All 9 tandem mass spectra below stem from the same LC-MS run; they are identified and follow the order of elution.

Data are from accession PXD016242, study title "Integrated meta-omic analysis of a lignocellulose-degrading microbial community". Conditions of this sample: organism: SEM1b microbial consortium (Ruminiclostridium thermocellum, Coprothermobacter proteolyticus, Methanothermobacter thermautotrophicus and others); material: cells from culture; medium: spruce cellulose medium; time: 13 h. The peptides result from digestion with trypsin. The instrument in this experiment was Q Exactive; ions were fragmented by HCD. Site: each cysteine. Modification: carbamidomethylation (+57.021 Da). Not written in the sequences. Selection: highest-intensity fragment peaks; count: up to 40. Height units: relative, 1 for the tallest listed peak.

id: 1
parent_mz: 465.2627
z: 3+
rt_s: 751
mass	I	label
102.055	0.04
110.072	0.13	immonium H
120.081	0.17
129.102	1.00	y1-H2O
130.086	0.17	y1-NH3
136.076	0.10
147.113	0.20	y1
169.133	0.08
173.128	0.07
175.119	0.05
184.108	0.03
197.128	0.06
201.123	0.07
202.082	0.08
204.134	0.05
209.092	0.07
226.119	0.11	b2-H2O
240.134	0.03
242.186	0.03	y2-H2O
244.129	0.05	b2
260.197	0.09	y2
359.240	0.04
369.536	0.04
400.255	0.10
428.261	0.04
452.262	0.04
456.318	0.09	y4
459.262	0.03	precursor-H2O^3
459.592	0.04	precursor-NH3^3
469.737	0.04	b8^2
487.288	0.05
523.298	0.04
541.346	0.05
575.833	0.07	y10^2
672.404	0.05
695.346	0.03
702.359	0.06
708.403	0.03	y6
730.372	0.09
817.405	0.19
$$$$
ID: DKSNLKDHPVLK [strong, 90%]
PTMs: none; Bonds covered: 5 of 11

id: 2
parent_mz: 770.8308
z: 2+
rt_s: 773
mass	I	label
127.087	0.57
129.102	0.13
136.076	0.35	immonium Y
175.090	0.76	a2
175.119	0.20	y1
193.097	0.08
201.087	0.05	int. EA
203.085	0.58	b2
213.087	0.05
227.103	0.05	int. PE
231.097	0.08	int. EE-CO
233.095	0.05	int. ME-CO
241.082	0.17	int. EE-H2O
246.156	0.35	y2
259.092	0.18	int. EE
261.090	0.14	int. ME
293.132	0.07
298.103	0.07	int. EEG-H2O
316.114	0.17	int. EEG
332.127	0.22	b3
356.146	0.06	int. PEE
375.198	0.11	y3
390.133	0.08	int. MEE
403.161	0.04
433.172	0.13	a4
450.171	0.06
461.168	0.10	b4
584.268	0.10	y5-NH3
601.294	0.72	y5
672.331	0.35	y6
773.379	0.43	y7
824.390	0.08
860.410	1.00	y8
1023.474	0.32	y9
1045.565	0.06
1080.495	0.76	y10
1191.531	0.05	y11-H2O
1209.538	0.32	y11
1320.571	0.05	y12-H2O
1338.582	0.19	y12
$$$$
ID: AMEEGYSTAPEEAR [very strong, 99%]
PTMs: none; Bonds covered: 11 of 13

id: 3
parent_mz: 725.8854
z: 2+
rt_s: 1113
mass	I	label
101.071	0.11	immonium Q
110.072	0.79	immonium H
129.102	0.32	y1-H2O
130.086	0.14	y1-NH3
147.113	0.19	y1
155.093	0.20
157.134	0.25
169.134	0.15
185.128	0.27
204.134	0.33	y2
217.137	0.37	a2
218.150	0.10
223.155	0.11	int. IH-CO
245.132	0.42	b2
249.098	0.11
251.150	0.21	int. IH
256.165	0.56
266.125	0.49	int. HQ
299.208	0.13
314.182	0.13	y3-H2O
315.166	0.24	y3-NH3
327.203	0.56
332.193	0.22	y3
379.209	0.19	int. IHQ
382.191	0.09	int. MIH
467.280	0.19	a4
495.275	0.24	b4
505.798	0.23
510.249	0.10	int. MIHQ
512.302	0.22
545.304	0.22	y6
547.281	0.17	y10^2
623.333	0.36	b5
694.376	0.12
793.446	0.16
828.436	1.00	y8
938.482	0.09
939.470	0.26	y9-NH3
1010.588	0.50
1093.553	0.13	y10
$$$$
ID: IMIHQPWGGVQGK [very strong, 99%]
PTMs: none; Bonds covered: 8 of 12

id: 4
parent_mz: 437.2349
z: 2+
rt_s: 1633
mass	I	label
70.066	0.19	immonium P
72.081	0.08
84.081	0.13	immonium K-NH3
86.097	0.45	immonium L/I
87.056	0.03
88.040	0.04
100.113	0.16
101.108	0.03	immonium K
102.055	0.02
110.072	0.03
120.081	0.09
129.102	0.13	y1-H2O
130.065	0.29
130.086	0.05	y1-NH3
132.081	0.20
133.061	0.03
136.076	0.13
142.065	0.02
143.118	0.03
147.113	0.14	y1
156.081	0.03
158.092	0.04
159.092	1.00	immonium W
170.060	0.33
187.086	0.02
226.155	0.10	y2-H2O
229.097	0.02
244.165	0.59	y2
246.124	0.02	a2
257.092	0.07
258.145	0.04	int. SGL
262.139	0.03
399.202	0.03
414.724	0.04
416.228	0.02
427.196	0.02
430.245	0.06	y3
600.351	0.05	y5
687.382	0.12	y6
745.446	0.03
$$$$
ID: WSGLWPK [very strong, 99%]
PTMs: none; Bonds covered: 5 of 6

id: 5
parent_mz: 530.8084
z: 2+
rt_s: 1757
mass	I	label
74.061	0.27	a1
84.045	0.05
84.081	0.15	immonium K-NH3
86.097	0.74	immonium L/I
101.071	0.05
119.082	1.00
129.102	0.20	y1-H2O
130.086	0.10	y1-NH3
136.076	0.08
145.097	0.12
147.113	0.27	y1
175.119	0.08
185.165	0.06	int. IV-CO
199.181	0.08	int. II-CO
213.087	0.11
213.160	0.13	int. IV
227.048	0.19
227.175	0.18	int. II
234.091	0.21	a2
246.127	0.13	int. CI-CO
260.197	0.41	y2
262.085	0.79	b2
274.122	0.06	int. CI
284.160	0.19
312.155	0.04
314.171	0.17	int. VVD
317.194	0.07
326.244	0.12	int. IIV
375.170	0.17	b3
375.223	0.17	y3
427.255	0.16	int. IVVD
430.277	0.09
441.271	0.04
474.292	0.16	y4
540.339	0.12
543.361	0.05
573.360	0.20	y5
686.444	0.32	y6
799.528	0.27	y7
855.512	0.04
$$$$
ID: TCIIVVDIK [very strong, 99%]
PTMs: only the fixed ones; Bonds covered: 7 of 8

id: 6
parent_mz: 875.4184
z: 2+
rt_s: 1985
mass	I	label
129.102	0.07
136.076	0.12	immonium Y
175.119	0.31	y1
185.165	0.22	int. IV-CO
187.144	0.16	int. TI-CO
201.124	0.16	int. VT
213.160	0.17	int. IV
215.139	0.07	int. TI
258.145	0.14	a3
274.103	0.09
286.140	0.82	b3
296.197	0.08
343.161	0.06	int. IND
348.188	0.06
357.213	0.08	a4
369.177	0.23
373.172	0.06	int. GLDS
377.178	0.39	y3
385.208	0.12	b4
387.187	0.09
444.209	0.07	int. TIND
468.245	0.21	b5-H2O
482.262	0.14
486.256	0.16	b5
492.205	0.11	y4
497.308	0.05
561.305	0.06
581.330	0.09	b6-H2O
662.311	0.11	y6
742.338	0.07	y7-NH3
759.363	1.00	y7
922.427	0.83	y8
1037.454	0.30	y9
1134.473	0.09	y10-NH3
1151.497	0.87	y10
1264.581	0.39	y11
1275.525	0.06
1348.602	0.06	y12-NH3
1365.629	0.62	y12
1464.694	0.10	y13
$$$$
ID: GDIVTINDYPGLDSDR [very strong, 99%]
PTMs: none; Bonds covered: 11 of 15

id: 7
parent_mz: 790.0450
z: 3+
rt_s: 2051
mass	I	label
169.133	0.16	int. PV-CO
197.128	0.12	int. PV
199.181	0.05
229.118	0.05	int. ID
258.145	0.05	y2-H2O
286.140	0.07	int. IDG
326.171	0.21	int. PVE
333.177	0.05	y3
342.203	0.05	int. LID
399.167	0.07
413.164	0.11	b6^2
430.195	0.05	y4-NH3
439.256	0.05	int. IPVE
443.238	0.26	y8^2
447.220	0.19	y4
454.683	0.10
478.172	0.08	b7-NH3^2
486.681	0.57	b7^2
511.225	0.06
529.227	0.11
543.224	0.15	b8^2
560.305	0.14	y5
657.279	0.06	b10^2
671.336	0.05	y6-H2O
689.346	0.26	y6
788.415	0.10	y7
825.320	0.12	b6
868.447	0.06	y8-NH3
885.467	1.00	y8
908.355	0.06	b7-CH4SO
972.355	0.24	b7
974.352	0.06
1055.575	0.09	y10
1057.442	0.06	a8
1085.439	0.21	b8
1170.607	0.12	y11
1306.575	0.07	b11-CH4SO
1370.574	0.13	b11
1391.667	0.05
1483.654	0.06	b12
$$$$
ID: M[+15.9949]DNREYM[+15.9949]LIDGIPVEINGEK [very strong, 99%]
PTMs: oxidation on M1 and oxidation on M7; Bonds covered: 12 of 19

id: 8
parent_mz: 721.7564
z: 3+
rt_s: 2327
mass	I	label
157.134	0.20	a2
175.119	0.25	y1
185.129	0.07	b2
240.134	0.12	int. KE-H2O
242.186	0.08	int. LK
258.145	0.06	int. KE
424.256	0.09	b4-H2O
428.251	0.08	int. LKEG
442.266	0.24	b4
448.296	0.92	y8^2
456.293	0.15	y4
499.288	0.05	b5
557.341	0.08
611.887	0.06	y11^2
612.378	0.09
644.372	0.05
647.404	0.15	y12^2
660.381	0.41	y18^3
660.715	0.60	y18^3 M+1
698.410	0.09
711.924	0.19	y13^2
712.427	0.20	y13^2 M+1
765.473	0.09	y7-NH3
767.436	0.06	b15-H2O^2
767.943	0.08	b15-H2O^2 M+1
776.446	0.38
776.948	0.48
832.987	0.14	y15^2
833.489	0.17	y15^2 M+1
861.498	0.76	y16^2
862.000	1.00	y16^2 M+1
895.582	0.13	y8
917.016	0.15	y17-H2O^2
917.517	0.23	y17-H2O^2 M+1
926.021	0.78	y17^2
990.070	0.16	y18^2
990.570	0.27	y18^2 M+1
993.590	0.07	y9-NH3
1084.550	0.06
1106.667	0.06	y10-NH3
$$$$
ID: ALKEGIEEAVLDIGLRPAIR [very strong, 99%]
PTMs: none; Bonds covered: 10 of 19

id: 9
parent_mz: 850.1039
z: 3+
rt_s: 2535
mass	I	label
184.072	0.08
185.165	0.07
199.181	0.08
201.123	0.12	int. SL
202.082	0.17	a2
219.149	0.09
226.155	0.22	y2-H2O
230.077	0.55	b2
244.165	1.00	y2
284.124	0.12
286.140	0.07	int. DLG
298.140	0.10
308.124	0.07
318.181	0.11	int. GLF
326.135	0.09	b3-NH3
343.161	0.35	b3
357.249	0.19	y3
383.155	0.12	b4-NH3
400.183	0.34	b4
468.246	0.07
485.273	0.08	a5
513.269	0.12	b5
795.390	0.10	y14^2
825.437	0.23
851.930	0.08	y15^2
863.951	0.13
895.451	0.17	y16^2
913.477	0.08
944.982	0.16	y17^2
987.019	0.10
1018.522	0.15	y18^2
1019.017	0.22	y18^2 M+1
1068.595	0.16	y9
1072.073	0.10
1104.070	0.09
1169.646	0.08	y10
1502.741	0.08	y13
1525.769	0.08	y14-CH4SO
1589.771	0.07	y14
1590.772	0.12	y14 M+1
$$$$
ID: NDLGLFVSLSGM[+15.9949]ETPIKEEDIPK [very strong, 99%]
PTMs: oxidation on M12; Bonds covered: 13 of 22